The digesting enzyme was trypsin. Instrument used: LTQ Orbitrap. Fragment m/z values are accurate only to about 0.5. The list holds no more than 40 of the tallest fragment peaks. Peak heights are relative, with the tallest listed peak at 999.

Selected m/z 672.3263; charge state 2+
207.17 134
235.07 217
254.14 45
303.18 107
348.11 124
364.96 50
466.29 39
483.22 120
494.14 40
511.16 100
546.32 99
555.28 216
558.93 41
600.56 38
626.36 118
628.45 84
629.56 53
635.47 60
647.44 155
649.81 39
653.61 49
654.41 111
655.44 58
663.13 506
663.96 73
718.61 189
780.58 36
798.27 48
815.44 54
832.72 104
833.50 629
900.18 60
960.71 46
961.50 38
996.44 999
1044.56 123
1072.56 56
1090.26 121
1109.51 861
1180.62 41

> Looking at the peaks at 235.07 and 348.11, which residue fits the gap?
The difference is 113.04, which corresponds to leucine or isoleucine (L/I), residue mass 113.08.

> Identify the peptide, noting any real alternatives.
- YALYDATYETK(+6.02) (prob. 0.99)

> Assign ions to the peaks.
996.44,y8
1109.51,y9
833.50,y7
663.13,precursor-H2O++
235.07,b2
555.28,y9++
718.61,y6
647.44,y5
207.17,a2
348.11,b3
1090.26,b9
483.22,a4
626.36,b5
511.16,b4
546.32,y4
1072.56,b9-H2O
815.44,y7-H2O
798.27,b7
254.14,y2
1180.62,y10

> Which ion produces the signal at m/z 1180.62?
The ion y10 accounts for m/z 1180.62: the last 10 residues (ALYDATYETK), charge 1+.